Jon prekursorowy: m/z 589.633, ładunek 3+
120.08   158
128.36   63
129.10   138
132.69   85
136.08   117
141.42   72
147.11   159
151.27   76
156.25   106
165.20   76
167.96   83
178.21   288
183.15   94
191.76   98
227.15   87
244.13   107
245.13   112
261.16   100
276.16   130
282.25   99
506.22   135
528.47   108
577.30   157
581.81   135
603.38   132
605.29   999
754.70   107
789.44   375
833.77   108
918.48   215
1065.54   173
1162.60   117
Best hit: KN[Deamidated]DFVPFEDATLIEK 0.95
Molecular formula: C81H123N17O27
Backbone bonds with an ion: 9 of 14
Precursor neutral mass: 1765.877 Da
Annotation: 147.11 -> y1 +K; 276.16 -> y2 +E; 603.38 -> y5 +TLI; 789.44 -> y7 +DA; 918.48 -> y8 +E; 1065.54 -> y9 +F; 1162.60 -> y10 +P; 581.81 -> y10(2+); 244.13 -> b2 +KN[Deamidated]; 506.22 -> b4 +DF; 605.29 -> b5 +V; 129.10 -> y1-18; 577.30 -> a5; 245.13 -> int PF; 120.08 -> imm(F)

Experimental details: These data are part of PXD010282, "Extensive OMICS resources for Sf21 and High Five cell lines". The study covers Spodoptera frugiperda and Trichoplusia ni. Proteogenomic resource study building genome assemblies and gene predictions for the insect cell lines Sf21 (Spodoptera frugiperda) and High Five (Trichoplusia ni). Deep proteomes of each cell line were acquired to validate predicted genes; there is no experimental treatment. The sample: strain: High Five; material: cells; extract: tryptic peptides, high pH reversed-phase prefractionated; method: MaxQuant Andromeda peak list, HCD FTMS. Digested with trypsin. Note that fragments of known charge are reported as if singly charged.